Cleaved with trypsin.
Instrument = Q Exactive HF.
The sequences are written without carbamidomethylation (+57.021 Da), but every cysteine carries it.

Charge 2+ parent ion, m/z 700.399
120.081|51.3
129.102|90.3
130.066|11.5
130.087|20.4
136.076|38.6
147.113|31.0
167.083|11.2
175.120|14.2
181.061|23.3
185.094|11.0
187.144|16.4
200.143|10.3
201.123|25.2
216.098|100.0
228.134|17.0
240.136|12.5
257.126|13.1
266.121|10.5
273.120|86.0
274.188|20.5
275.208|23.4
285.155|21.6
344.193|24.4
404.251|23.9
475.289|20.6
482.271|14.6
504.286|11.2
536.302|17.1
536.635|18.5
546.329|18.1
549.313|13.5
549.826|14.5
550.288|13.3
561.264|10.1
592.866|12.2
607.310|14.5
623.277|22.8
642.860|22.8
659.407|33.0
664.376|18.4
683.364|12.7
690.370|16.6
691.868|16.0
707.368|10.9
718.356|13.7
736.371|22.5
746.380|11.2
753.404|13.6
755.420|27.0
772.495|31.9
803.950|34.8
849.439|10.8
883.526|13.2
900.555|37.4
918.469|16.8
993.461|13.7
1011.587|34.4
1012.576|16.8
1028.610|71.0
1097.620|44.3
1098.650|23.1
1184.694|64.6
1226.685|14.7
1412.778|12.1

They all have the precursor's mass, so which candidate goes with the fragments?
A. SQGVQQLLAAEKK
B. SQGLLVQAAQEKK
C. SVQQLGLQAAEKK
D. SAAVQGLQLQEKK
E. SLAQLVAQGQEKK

Answer: A
The b and y ions that match come to 12 for A, 6 for B, 5 for C, 4 for D and 4 for E.

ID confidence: secure
Peaks accounted for: 147.113 y1+, 275.208 y2+, 404.251 y3+, 475.289 y4+, 546.329 y5+, 659.407 y6+, 772.495 y7+, 900.555 y8+, 1028.610 y9+, 1184.694 y11+, 216.098 b2+, 273.120 b3+, 129.102 y1-H2O+, 130.087 y1-NH3+, 883.526 y8-NH3+, 1011.587 y9-NH3+, 285.155 internal QGV